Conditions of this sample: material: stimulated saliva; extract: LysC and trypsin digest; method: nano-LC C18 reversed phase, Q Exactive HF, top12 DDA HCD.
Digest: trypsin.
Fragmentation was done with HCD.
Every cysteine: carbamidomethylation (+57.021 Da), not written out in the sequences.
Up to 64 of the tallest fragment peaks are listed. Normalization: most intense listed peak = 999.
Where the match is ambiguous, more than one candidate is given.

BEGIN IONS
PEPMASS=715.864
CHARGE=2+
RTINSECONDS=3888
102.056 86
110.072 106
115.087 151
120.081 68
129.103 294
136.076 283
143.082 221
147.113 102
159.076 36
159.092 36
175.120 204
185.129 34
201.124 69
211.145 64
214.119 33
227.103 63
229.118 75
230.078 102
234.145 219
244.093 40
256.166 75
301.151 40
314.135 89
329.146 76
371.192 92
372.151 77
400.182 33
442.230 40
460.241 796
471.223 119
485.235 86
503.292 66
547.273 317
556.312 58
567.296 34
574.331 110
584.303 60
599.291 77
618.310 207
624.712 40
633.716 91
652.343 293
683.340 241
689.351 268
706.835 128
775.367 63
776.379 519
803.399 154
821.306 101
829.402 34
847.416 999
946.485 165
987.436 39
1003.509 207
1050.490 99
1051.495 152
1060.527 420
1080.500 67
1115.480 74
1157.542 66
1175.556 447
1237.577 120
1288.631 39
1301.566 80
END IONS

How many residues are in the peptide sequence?
16 residues long.

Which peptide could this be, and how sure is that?
AALDGGVASAASPESK (very strong)

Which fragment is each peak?
102.056: imm. E, 115.087: a2, 129.103: y1-H2O, 143.082: b2, 147.113: y1, 159.076: internal AS, 185.129: internal AL, 201.124: internal LD-CO, 214.119: internal GGV, 227.103: internal PE, 229.118: internal LD, 230.078: internal DGG, 234.145: y2, 256.166: b3, 301.151: internal ASAA, 314.135: internal SPE, 329.146: internal DGGV, 371.192: b4, 442.230: y4-H2O, 460.241: y4, 485.235: b6, 547.273: y5, 556.312: a7, 584.303: b7, 618.310: y6, 689.351: y7, 776.379: y8, 829.402: y9-H2O, 847.416: y9, 946.485: y10, 1003.509: y11, 1060.527: y12, 1157.542: y13-H2O, 1175.556: y13, 1288.631: y14

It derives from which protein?
Beta/gamma crystallin domain-containing protein 1 (CRYBG1, Q9Y4K1), residues 472 to 487.

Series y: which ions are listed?
y1, y2, y4, y5, y6, y7, y8, y9, y10, y11, y12, y13 and y14.